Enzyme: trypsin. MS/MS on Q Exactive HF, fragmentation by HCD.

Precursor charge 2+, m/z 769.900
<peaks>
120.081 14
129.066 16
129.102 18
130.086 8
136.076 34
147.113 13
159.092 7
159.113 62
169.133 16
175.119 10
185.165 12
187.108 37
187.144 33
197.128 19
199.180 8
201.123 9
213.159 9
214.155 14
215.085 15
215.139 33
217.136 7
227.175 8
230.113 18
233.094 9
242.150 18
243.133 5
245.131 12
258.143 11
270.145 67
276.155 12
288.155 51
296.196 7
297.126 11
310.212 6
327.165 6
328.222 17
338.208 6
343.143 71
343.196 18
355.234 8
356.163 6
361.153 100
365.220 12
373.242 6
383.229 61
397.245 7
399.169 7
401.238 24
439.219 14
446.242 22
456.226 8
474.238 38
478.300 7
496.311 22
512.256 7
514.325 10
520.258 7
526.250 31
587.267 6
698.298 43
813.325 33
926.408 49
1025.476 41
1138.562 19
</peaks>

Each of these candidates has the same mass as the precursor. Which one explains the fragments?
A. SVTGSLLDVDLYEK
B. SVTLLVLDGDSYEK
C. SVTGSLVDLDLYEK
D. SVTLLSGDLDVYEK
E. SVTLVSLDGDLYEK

B, namely SVTLLVLDGDSYEK. Matched b and y ions per candidate: 5 for A, 13 for B, 5 for C, 9 for D and 8 for E.

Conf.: 99%
Fragment annotation: 129.102 (y1-H2O); 130.086 (y1-NH3); 136.076 (immonium Y); 147.113 (y1); 159.113 (a2); 185.165 (int. LV-CO); 187.108 (b2); 187.144 (int. TL-CO); 197.128 (int. TL-H2O); 199.180 (int. LL-CO); 201.123 (int. VT); 213.159 (int. LV); 215.139 (int. TL); 227.175 (int. LL); 258.143 (y2-H2O); 270.145 (b3-H2O); 276.155 (y2); 288.155 (b3); 310.212 (int. TLL-H2O); 328.222 (int. TLL); 373.242 (a4); 383.229 (b4-H2O); 401.238 (b4); 439.219 (y3); 496.311 (b5-H2O); 514.325 (b5); 526.250 (y4); 698.298 (y6); 813.325 (y7); 926.408 (y8); 1025.476 (y9); 1138.562 (y10)